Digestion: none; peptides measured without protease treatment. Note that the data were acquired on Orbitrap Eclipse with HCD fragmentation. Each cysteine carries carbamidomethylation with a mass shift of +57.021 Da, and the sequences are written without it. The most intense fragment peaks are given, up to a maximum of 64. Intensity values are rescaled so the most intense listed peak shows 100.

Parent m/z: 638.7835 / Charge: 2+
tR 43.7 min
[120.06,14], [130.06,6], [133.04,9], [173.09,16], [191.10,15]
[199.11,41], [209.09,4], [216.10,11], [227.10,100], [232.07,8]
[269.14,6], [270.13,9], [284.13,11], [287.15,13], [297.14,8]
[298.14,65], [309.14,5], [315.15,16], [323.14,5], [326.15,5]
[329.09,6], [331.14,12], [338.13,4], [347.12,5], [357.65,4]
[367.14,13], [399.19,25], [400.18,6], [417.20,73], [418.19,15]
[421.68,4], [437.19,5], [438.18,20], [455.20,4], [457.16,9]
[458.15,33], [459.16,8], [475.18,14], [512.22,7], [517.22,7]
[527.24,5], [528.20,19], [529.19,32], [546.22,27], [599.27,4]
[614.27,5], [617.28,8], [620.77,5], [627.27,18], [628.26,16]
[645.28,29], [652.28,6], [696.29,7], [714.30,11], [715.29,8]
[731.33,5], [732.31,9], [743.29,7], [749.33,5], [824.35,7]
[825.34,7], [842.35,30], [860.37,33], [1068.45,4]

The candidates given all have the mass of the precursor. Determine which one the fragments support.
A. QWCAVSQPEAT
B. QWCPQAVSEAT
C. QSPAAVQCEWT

Choice A (QWCAVSQPEAT). How many b and y ions does each candidate match? 9 for A, 4 for B and 2 for C.

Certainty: secure
Assigned peaks: 227.10 int(PE); 417.20 y(4); 298.14 int(PEA); 199.11 int(PE-CO); 458.15 b(3)-NH3; 860.37 b(7); 529.19 b(4)-NH3; 842.35 b(7)-H2O; 645.28 b(5); 546.22 b(4); 399.19 y(4)-H2O; 528.20 b(4)-H2O; 627.27 b(5)-H2O; 628.26 b(5)-NH3; 173.09 y(2)-H2O; 315.15 b(2); 191.10 y(2); 475.18 b(3); 120.06 y(1); 287.15 a(2); 331.14 int(CAV); 216.10 int(SQ); 714.30 b(6)-H2O; 732.31 b(6); 457.16 b(3)-H2O; 133.04 immonium C(cam); 297.14 b(2)-H2O; 617.28 a(5); 232.07 int(CA); 715.29 b(6)-NH3; 517.22 int(WCAV); 614.27 y(6)-H2O; 527.24 y(5)-H2O; 347.12 int(WC); 209.09 int(PE-H2O); 1068.45 b(9)-H2O